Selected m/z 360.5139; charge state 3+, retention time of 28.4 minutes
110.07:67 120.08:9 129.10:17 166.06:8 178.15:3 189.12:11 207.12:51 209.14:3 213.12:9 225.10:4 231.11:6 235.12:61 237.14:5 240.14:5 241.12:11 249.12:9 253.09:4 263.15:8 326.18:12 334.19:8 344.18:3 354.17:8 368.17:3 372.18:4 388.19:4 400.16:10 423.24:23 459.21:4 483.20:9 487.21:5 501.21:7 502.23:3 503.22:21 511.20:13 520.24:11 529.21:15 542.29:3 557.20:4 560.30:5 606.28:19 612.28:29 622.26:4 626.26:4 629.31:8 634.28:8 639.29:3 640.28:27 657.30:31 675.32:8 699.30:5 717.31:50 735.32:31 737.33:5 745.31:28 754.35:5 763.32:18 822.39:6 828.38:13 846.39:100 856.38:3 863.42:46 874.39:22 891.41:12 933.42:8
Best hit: KEFDHPHVA
Match probability: 99%
Modifications: none
Elemental formula: C49H70N14O14
Calculated mass: 1078.5196 Da
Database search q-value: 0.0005
Protein match: Tyrosine-protein kinase receptor TYRO3 (TYRO3, Q06418)
Measured neutral mass: 1078.520 Da
Peak annotations:
| m/z | ion |
|---|---|
| 189.12 | y2 |
| 326.18 | y3 |
| 423.24 | y4 |
| 560.30 | y5 |
| 675.32 | y6 |
| 822.39 | y7 |
| 520.24 | b4 |
| 657.30 | b5 |
| 754.35 | b6 |
| 891.41 | b7 |
| 933.42 | y8-H2O |
| 240.14 | b2-H2O |
| 241.12 | b2-NH3 |
| 388.19 | b3-NH3 |
| 502.23 | b4-H2O |
| 503.22 | b4-NH3 |
| 639.29 | b5-H2O |
| 640.28 | b5-NH3 |
| 737.33 | b6-NH3 |
| 874.39 | b7-NH3 |
| 629.31 | a5 |
| 863.42 | a7 |
| 334.19 | PHV internal |
| 372.18 | HPH internal |
| 400.16 | FDH internal |
| 487.21 | DHPH internal |
| 529.21 | EFDH internal |
| 110.07 | imm H |
| 120.08 | imm F |

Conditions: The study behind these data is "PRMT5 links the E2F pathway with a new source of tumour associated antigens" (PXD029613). The sample was taken from Homo sapiens. Recorded for this sample: strain: HCT116; material: colon cancer cells. Digestion protocol: none (no protease). Data acquired on Orbitrap Fusion Lumos.